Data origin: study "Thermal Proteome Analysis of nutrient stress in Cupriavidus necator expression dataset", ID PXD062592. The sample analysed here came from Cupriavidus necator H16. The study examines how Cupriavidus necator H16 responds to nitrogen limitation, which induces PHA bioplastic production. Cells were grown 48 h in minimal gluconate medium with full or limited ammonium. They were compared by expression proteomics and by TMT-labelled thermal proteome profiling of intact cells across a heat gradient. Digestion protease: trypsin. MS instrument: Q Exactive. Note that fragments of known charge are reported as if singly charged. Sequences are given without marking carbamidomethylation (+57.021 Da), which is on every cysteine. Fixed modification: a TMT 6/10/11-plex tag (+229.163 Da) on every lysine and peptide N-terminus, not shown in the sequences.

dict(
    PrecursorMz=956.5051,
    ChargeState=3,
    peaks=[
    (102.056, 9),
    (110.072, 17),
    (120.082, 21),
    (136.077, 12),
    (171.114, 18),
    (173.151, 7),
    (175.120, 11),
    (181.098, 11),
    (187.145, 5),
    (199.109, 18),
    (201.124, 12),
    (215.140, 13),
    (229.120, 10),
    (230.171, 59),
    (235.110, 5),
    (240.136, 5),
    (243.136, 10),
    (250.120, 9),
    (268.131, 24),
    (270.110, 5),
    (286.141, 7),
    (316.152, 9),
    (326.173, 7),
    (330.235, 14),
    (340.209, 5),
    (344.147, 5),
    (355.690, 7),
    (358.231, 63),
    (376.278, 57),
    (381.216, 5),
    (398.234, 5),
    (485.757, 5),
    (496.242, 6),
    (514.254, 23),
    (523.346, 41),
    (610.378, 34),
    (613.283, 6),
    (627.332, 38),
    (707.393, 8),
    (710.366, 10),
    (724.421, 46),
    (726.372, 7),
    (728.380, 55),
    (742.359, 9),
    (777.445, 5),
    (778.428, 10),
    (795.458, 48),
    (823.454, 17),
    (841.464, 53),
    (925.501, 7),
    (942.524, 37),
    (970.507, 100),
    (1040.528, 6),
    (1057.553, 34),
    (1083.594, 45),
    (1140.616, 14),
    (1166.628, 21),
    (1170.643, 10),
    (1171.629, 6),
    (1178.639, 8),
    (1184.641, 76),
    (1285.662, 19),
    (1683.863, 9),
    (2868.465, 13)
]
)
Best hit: QPGDTLELTPTSLDLDFANSFK, very strong
Formula: C123[13C]8H205N27[15N]2O42; Monoisotopic mass: 2866.5006 Da; Mass error: -2.5 ppm; Matched intensity: 87%; Bonds covered: 16 of 21; Protein's organism: Cupriavidus necator; Measured neutral mass: 2866.493 Da; Stretches of unproven order: P2-D4, P10-L13
Ion assignments: y_1 = 376.278 | y_2 = 523.346 | y_3 = 610.378 | y_4 = 724.421 | y_5 = 795.458 | y_5²⁺ = 398.234 | y_6 = 942.524 | y_7 = 1057.553 | y_8 = 1170.643 | y_9 = 1285.662 | b_1 = 358.231 | b_4 = 627.332 | b_5 = 728.380 | b_6 = 841.464 | b_7 = 970.507 | b_8 = 1083.594 | b_9 = 1184.641 | y_4-NH3 = 707.393 | y_5-H2O = 777.445 | y_5-NH3 = 778.428 | y_6-NH3 = 925.501 | y_7-NH3 = 1040.528 | b_5-H2O = 710.366 | b_6-H2O = 823.454 | b_9-H2O = 1166.628 | a_1 = 330.235 | internal-TP-CO = 171.114 | internal-TP-H2O = 181.098 | internal-TL-CO = 187.145 | internal-TP = 199.109 | internal-SL = 201.124 | internal-TL = 215.140 | internal-LD = 229.120 | internal-SF = 235.110 | internal-LE = 243.136 | internal-PTS-H2O = 268.131 | internal-PGD = 270.110 | internal-PTS = 286.141 | internal-SLD = 316.152 | internal-DLD = 344.147 | internal-PTSLD = 514.254 | internal-PGDTLE = 613.283 | imm. E = 102.056 | imm. F = 120.082 | intact tag = 230.171